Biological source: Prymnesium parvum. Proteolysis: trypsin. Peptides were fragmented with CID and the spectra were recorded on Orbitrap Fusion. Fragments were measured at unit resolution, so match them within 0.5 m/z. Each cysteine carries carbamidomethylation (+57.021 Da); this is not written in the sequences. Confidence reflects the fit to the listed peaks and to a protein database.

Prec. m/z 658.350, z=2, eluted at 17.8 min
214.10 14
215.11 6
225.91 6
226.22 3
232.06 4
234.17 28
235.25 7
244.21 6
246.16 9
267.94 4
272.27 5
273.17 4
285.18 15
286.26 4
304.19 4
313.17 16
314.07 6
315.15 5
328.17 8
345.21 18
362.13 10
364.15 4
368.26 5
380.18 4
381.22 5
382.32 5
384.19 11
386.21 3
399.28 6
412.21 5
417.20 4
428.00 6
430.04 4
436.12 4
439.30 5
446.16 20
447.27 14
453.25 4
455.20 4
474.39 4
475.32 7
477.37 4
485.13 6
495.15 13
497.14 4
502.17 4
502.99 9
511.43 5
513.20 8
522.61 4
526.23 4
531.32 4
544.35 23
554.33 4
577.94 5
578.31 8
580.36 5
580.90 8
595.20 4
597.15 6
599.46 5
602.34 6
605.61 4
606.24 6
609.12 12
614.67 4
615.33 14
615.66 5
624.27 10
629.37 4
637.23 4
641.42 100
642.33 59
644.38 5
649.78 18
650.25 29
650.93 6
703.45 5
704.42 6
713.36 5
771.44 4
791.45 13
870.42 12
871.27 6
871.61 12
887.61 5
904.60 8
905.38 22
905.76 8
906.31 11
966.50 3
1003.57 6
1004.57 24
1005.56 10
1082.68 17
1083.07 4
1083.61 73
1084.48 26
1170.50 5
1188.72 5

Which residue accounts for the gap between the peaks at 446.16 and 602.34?
Delta = 156.18; match: arginine (R) (residue mass 156.10).

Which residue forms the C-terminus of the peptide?
Lysine, i.e. K.

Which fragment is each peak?
234.17  y2+ +SK
446.16  y4+ +PD
602.34  y5+ +R
703.45  y6+ +T
1003.57  y9+ +VNS
214.10  b3+ +VGG
313.17  b4+ +V
412.21  b5+ +V
526.23  b6+ +N
870.42  b9+ +STR
1082.68  b11+ +PD
285.18  a4+
384.19  a5+
871.27  b9+ isotope

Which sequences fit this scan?
1) VGGVVNSTRPDSK (99%)

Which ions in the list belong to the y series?
y2, y4, y5, y6 and y9.

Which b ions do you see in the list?
b3, b4, b5, b6, b9 and b11.

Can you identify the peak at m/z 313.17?
m/z 313.17, ion b4+, the first 4 residues (VGGV), charge 1+.